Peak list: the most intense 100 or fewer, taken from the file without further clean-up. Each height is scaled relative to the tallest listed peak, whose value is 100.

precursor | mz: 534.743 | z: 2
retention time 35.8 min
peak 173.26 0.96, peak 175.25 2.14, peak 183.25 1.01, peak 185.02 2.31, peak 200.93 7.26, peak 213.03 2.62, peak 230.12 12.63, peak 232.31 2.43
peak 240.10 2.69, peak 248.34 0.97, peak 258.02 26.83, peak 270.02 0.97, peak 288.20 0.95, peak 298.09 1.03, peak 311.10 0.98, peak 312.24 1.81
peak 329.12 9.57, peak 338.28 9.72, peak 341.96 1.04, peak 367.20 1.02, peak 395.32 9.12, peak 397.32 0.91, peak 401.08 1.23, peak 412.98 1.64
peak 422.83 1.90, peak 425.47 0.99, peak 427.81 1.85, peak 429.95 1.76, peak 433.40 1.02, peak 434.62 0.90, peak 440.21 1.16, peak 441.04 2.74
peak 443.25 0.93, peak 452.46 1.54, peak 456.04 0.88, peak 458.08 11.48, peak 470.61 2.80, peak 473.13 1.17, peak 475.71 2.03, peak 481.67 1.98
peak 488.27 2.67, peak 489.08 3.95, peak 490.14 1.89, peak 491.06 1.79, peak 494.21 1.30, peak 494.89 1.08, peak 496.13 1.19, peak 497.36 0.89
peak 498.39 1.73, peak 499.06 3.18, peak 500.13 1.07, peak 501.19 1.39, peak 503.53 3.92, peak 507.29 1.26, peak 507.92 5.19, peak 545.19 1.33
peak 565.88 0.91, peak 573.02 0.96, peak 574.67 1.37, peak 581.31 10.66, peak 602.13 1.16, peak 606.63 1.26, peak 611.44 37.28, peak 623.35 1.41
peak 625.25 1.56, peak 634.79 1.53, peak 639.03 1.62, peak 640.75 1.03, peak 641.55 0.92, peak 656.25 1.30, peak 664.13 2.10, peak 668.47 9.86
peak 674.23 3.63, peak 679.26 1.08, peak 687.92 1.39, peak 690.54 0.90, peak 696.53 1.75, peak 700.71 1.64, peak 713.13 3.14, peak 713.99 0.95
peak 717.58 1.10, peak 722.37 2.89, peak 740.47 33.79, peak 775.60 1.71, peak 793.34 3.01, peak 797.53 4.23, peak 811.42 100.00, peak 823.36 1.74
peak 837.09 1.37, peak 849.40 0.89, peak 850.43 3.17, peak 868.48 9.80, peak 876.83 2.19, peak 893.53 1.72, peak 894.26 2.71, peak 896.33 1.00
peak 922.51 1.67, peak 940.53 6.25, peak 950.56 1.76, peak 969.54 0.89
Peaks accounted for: 175.25 y(1)+ | 230.12 a(2)+ | 240.10 b(2)-H2O+ | 258.02 b(2)+ | 329.12 b(3)+ | 338.28 y(2)+ | 458.08 b(4)+ | 611.44 y(4)+ | 722.37 y(5)-H2O+ | 740.47 y(5)+ | 793.34 y(6)-H2O+ | 811.42 y(6)+ | 894.26 b(7)+ | 940.53 y(7)+
Likeliest peptide: (+57.02)-AEAESWYR 60%; AE(+57.02)AESWYR 5%
The fragments leave the site open.

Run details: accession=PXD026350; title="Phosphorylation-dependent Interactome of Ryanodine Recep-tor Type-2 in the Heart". The material is from Mus musculus. Sample conditions: material: heart ventricle lysate. Proteolysis was carried out with trypsin. Data were collected with CID fragmentation on LTQ Orbitrap Discovery. Fragment tolerance: 0.5 m/z.